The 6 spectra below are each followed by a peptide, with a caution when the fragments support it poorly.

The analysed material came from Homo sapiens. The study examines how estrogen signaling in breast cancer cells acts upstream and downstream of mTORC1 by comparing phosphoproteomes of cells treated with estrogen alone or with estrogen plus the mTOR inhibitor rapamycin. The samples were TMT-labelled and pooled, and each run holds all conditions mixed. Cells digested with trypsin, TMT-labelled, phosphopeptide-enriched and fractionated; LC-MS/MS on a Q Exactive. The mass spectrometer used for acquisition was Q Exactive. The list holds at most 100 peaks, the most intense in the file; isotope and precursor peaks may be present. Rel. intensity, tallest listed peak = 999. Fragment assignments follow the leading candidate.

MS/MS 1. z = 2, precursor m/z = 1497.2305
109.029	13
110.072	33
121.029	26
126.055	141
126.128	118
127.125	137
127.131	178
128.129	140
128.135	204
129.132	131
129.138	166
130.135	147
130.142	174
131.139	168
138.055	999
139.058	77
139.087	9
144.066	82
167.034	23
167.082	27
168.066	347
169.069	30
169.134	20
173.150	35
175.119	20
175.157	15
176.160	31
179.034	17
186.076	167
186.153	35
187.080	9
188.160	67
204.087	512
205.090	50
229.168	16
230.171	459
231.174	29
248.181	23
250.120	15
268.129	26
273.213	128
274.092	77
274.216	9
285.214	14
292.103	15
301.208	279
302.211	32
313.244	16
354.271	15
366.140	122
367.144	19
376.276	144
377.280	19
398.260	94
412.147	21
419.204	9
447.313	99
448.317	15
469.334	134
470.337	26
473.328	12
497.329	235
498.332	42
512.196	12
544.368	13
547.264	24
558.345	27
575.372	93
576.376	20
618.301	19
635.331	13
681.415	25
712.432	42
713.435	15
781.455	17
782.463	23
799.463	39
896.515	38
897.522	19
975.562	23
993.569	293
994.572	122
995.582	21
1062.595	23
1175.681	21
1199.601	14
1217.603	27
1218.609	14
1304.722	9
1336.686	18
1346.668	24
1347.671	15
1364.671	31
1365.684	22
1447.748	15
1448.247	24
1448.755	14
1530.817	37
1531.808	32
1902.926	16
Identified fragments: none made
First choice: unidentified

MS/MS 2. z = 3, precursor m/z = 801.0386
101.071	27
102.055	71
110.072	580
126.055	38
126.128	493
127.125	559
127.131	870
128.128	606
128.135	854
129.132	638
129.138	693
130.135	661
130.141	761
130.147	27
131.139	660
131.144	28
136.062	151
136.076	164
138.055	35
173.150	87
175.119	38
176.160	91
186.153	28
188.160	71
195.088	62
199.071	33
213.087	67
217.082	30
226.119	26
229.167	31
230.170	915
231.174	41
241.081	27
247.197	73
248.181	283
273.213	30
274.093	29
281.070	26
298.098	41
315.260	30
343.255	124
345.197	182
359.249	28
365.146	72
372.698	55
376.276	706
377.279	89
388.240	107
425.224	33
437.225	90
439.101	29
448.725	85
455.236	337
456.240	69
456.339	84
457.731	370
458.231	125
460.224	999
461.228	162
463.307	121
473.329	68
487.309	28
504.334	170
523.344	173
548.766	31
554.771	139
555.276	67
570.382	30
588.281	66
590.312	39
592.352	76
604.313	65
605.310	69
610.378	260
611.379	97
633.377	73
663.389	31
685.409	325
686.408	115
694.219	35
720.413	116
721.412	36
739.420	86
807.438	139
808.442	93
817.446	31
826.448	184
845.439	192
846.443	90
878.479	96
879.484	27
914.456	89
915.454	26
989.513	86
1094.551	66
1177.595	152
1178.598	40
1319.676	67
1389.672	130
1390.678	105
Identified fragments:
376.276 → y1 +K(tmt)
523.344 → y2 +F
610.378 → y3 +S
739.420 → y4 +E
826.448 → y5 +S
989.513 → y6 +Y
1177.595 → y8 +ST
1389.672 → y10 +PD
345.197 → b1 +(tmt)-D
460.224 → b2 +D
588.281 → b3 +Q
372.698 → b4²⁺ +R
359.249 → y1-NH3
721.412 → y4-H2O
914.456 → b6-H3PO4
457.731 → b6-H3PO4²⁺
101.071 → immonium Q
102.055 → immonium E
136.076 → immonium Y
230.170 → intact tag
126.128 → tag reporter
127.125 → tag reporter
127.131 → tag reporter
128.128 → tag reporter
128.135 → tag reporter
129.132 → tag reporter
129.138 → tag reporter
130.135 → tag reporter
130.141 → tag reporter
130.147 → tag reporter
131.139 → tag reporter
131.144 → tag reporter
231.174 → intact tag 13C
377.279 → y1 13C
458.231 → b6-H3PO4²⁺ 13C
461.228 → b2 13C
611.379 → y3 13C
915.454 → b6-H3PO4 13C
1178.598 → y8 13C
1390.678 → y10 13C
First choice: (tmt)-DDQRST(ph)PDSTYSESFK(tmt)
Certainty: probable
Lower-ranked matches: (tmt)-DDQRS(ph)TPDSTYSESFK(tmt) (unlikely)
Error: +2.1 ppm

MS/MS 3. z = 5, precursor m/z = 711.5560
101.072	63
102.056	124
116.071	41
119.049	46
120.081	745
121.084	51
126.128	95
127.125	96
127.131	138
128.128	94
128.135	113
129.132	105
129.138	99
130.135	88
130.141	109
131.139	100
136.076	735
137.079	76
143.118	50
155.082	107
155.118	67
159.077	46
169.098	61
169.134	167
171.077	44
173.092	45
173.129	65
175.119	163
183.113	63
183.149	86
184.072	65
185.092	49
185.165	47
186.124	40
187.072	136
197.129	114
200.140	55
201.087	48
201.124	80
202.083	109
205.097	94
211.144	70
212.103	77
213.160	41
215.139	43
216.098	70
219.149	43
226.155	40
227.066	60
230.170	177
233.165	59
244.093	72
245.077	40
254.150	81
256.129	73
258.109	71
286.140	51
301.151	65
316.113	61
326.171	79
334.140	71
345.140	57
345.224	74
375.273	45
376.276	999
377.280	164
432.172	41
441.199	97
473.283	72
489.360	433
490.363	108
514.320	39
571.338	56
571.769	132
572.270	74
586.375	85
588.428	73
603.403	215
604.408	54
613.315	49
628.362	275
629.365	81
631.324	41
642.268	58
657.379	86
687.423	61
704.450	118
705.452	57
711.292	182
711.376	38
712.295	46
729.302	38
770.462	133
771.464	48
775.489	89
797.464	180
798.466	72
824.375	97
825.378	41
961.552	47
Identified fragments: none made
First choice: no peptide assigned

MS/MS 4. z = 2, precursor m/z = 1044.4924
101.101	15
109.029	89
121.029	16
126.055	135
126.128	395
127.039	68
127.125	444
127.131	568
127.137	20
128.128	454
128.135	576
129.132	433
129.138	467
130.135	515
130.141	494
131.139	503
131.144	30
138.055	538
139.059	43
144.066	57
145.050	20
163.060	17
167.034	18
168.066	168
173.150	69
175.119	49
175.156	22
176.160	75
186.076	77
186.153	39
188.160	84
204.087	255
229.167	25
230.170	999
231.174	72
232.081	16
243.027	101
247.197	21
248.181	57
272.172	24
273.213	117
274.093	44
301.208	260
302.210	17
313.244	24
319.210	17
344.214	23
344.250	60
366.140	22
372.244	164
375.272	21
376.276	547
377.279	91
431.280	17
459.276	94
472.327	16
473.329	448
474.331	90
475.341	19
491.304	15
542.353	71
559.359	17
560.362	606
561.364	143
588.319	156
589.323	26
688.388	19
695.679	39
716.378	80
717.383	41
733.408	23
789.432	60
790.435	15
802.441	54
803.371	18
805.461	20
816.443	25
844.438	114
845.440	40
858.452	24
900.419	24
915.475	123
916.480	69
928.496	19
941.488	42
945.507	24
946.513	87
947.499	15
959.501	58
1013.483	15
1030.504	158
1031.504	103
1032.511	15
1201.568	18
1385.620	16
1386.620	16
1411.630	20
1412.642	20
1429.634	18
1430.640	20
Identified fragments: none made
First choice: no peptide assigned

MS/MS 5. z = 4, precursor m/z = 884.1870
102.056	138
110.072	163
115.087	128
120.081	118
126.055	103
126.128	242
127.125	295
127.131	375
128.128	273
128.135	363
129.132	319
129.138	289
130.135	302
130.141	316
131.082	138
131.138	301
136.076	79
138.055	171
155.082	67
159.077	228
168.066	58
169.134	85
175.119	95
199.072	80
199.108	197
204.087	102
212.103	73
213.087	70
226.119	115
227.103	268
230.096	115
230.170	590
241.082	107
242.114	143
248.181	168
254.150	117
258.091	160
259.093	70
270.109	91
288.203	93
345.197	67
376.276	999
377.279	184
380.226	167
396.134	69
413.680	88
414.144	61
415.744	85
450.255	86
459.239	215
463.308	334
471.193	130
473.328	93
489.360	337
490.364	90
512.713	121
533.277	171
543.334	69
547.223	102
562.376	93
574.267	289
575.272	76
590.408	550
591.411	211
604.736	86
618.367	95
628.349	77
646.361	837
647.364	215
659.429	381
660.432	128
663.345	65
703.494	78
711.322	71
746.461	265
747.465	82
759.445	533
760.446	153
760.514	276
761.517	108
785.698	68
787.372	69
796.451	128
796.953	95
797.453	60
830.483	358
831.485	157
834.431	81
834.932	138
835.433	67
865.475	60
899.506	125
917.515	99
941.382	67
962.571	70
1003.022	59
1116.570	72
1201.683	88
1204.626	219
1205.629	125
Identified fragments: none made
First choice: not identified

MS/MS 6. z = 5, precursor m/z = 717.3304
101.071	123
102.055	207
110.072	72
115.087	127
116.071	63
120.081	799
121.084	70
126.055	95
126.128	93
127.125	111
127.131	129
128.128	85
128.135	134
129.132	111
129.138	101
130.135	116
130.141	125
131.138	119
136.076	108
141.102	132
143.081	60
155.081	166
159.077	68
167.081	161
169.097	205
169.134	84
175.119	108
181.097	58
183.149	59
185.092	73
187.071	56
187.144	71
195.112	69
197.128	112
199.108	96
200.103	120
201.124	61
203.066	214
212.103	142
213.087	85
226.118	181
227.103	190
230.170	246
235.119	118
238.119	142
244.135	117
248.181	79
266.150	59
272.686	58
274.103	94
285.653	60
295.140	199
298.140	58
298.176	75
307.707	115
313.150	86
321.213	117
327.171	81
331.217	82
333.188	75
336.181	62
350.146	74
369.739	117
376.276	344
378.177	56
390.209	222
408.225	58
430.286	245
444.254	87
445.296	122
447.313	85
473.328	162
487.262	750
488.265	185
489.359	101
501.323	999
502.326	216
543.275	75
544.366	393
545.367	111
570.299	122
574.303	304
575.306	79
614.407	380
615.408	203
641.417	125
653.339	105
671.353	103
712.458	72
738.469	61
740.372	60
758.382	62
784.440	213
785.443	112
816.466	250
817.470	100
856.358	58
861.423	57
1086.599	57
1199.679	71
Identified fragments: none made
First choice: no peptide assigned